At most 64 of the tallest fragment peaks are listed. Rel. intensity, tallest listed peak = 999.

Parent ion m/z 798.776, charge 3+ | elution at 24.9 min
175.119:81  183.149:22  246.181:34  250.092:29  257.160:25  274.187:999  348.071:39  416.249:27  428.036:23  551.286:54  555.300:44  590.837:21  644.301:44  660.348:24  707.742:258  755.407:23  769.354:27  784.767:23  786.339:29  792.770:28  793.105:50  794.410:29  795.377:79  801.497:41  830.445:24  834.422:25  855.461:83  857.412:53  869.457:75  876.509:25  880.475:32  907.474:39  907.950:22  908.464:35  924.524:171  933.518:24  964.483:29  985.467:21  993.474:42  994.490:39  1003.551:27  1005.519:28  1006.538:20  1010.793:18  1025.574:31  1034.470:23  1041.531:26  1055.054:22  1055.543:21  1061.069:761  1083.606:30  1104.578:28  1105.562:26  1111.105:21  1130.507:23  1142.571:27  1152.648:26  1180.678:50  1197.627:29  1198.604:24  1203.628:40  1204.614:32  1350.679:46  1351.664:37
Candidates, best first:
1) ASDVRDTSLRLPPGVAGTIVDVR, probable, 90%
Modifications: none | Elemental formula: C102H176N32O34 | Bond coverage: 9 of 22 | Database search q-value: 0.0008 | Taxon: Caulobacter vibrioides
What each peak is: 175.12 = y1 | 257.16 = y2-NH3 | 274.19 = y2 | 551.29 = b10^2 | 590.84 = y12^2 | 644.30 = b6 | 707.74 = y20^3 | 792.77 = parent-H2O^3 | 793.11 = parent-NH3^3 | 924.52 = y18-H2O^2 | 933.52 = y18^2 | 1003.55 = b20^2 | 1061.07 = b21^2 | 1083.61 = y11 | 1180.68 = y12 | 1197.63 = b11-NH3

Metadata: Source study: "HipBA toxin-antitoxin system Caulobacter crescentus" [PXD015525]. The sample was taken from Caulobacter vibrioides NA1000. Sample details: strain: NA1000; material: cells; genotype: wild type; time: exponential phase; medium: PYE; extract: SCX fraction, IMAC phosphopeptide enrichment. Enzyme used for proteolysis: trypsin. Spectra from Q Exactive, fragmentation method HCD.